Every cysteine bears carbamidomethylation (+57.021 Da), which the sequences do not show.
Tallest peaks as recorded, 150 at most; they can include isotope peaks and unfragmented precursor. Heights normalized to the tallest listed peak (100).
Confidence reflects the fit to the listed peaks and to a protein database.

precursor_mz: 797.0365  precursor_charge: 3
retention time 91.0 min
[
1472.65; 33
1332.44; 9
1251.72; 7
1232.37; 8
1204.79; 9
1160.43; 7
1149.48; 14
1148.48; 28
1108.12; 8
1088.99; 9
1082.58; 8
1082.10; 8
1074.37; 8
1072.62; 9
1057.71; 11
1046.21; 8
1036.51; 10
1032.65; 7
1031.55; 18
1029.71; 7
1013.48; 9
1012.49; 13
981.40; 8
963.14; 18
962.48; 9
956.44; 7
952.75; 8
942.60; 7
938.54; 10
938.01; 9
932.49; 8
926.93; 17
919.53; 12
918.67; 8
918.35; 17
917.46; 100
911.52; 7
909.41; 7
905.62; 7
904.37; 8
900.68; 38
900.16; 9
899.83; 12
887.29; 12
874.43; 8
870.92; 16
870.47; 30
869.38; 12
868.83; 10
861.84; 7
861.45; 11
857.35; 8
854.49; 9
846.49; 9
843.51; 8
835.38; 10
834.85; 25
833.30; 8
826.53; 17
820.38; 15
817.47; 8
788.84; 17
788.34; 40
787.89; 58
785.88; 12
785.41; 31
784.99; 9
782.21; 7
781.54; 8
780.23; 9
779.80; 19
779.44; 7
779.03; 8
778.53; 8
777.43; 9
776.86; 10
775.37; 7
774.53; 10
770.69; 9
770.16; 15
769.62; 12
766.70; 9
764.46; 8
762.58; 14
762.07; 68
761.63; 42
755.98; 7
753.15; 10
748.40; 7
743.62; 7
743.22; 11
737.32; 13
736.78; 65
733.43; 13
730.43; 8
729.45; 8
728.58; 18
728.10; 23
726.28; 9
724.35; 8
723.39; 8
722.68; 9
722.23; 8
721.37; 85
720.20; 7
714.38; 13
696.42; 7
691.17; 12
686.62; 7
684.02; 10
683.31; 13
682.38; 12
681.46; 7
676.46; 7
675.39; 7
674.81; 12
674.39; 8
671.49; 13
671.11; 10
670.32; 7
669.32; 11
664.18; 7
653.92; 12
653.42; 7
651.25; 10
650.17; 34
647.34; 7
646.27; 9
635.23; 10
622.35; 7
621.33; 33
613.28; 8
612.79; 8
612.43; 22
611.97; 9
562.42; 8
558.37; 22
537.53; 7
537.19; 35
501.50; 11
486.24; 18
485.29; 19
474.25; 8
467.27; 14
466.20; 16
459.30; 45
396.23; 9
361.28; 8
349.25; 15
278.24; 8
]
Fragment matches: 466.20 = y3 +CMR; 537.19 = y4 +A; 650.17 = y5 +L; 721.37 = y6 +A; 361.28 = y6²⁺; 820.38 = y7 +V; 917.46 = y8 +P; 459.30 = y8²⁺; 1031.55 = y9 +N; 621.33 = y11²⁺ +PL; 730.43 = y13²⁺ +M(+15.99)A; 938.01 = y16²⁺ +DHY; 981.40 = y17²⁺ +S; 1148.48 = b10; 1472.65 = b13 +PLN; 736.78 = b13²⁺; 785.41 = b14²⁺ +P; 834.85 = b15²⁺ +V; 870.47 = b16²⁺ +A; 926.93 = b17²⁺ +L; 962.48 = b18²⁺ +A; 1108.12 = b20²⁺ +CM; 651.25 = y5 13C; 722.23 = y6 13C; 918.35 = y8 13C; 1032.65 = y9 13C; 1149.48 = b10 13C
Ranking:
  GQELSDHYM(+15.99)APLNPVALACMR | confident
Chemical formula: C101H161N29O32S3
Theoretical neutral mass: 2388.1025 Da
Precursor error: -6.2 ppm
Matched intensity: 33%
Bonds covered: 12 of 20
Stretches of unproven order: G1-L4, D6-Y8, M9-A10, P11-L12, C19-M20

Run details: The analysed material came from Prymnesium parvum. The sample: strain: 12B1; material: lyophilized cell pellet; extract: tryptic peptides (urea/SDS lysate). Digested with trypsin. MS2 spectra: CID, acquired on Orbitrap Fusion. MS2 resolution: low (0.5 m/z tolerance).